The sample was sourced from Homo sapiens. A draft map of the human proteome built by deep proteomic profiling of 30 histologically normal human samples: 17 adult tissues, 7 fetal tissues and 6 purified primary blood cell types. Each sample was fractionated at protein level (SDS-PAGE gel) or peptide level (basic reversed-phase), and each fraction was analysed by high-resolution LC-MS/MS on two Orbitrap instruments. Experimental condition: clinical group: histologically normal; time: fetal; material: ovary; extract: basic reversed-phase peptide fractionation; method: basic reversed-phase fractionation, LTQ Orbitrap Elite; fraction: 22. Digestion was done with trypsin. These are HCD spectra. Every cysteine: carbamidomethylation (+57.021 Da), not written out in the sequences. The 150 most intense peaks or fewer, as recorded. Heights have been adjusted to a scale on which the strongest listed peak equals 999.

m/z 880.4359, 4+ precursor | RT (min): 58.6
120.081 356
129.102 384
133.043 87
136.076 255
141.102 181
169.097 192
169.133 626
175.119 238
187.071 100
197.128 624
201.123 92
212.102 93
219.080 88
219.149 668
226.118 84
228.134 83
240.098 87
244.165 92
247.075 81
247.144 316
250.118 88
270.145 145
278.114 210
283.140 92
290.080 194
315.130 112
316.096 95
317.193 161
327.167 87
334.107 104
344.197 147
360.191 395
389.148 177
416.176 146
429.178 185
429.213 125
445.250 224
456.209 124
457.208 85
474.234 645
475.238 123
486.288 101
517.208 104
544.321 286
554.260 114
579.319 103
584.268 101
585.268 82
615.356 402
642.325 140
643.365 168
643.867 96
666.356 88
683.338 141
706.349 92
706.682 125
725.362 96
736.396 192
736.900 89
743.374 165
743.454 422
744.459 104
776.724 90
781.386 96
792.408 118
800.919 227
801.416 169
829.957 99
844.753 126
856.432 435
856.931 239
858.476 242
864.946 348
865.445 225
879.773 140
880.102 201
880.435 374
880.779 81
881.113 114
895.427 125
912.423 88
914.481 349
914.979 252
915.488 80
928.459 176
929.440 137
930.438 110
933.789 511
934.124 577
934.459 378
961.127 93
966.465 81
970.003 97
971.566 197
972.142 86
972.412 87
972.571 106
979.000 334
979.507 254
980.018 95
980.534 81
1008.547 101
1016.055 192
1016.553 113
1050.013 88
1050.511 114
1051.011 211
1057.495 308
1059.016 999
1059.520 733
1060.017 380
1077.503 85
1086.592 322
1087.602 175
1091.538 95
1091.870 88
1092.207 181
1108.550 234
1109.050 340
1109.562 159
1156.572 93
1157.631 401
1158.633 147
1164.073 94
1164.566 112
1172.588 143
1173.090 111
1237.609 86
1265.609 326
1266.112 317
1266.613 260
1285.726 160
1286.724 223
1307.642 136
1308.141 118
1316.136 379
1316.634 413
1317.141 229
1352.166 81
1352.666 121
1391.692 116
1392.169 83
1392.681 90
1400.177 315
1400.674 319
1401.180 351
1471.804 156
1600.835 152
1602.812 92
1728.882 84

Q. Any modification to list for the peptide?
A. None to report.

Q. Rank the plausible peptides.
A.
- VFPVYNPATGEQVCEVQEADKADIDKAVQAAR: 99%

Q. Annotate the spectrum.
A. y19^2 1059.02, y19^2 iso1 1059.52, a2 219.15, internal PVYN 474.23, internal PV-CO 169.13, internal PV 197.13, y26^3 iso1 934.12, y26^3 933.79, y16-NH3^2 856.43, y7 743.45, y24^2 iso1 1316.63, y6 615.36, y11 1157.63, internal PVY 360.19, y19^2 iso2 1060.02, y24^2 1316.14, y26^3 iso2 934.46, p^4 880.44, immonium F 120.08, y26^2 iso2 1401.18, y17^2 914.48, y16^2 864.95, y20^2 iso1 1109.05, y18^2 979.00, y23^2 1265.61, y10 1086.59, y26^2 iso1 1400.67, y23^2 iso1 1266.11, b2 247.14, y26^2 1400.18, y5 544.32, y23^2 iso2 1266.61, immonium Y 136.08, y18^2 iso1 979.51, y17^2 iso1 914.98, y8 858.48, y16-NH3^2 iso1 856.93, y1 175.12, y20^2 1108.55, y24^2 iso2 1317.14, y15^2 800.92, y16^2 iso1 865.45, y4 445.25, y12 iso1 1286.72, y19-H2O^2 iso2 1051.01, internal YN 278.11, y9 971.57, internal CE 290.08, internal PA 169.10, y14^2 736.40, internal PA-CO 141.10, y30^3 iso2 1092.21, internal VCE 389.15, y10 iso1 1087.60, y15^2 iso1 801.42, y12^2 643.37, y3 317.19, y12 1285.73, y14 1471.80, y15 1600.84, b3 344.20, y11 iso1 1158.63, internal TGEQ 416.18, internal PAT 270.15, y21^2 1172.59, internal PVYNPA 642.33, y19^3 iso1 706.68, internal PATGE 456.21, internal PVYN iso1 475.24, y15-NH3^2 792.41, y19-H2O^2 iso1 1050.51, internal GEQ 315.13, y21-NH3^2 iso1 1164.57, y21^2 iso1 1173.09, y9 iso1 972.57, y7 iso1 744.46, internal EQVC 517.21, y11^2 579.32, internal PATGEQ 584.27, y9^2 486.29, internal GE 187.07, y18-H2O^2 970.00, y12^2 iso1 643.87, y30^3 1091.54, y21-NH3^2 1164.07, internal NP 212.10, y19^3 706.35, internal NPA 283.14, y14^2 iso1 736.90, y19-H2O^2 1050.01, internal YN-CO 250.12, y30^3 iso1 1091.87, immonium C(cam) 133.04, internal PATG 327.17, y16 1728.88, internal QV 228.13, y17^2 iso2 915.49

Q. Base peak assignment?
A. Ion: y19^2. m/z: 1059.016. Corresponds to the last 19 residues (CEVQEADKADIDKAVQAAR), charge 2+.

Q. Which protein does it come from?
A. Retinal dehydrogenase 2 (ALDH1A2, O94788), residues 54 to 85.